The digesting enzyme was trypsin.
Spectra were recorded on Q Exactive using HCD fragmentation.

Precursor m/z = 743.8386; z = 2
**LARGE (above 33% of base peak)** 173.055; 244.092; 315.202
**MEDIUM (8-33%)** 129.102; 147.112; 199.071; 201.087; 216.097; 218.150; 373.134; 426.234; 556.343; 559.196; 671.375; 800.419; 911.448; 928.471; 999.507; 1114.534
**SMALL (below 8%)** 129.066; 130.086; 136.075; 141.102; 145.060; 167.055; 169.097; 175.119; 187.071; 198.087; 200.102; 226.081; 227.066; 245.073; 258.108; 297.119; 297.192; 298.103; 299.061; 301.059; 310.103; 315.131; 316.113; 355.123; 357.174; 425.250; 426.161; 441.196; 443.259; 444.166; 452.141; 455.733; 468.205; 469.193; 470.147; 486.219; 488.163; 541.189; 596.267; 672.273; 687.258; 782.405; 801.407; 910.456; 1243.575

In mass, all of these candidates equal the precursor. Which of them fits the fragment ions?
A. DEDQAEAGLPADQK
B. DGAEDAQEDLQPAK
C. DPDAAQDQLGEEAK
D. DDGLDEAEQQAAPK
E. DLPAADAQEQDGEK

B, that is, DGAEDAQEDLQPAK. b and y ions with a match: 7 for A, 17 for B, 2 for C, 2 for D and 1 for E.

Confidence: 99%
Annotated peaks: internal GA at 129.066; y1-H2O at 129.102; y1-NH3 at 130.086; internal PA-CO at 141.102; a2 at 145.060; y1 at 147.112; internal PA at 169.097; b2 at 173.055; internal DA at 187.071; internal AQ at 200.102; internal AE at 201.087; a3 at 216.097; y2 at 218.150; b3-H2O at 226.081; b3 at 244.092; internal QE at 258.108; y3-H2O at 297.192; internal AED-H2O at 298.103; internal DAQ at 315.131; y3 at 315.202; internal AED at 316.113; b4-H2O at 355.123; internal DLQ at 357.174; b4 at 373.134; y4-H2O at 425.250; y4-NH3 at 426.234; y4 at 443.259; y8-H2O^2 at 455.733; b5-H2O at 470.147; internal QEDL at 486.219; b5 at 488.163; b6-H2O at 541.189; y5 at 556.343; b6 at 559.196; y6 at 671.375; b7 at 687.258; y7-H2O at 782.405; y7 at 800.419; y8-H2O at 910.456; y8-NH3 at 911.448; y8 at 928.471; y9 at 999.507; y10 at 1114.534; y11 at 1243.575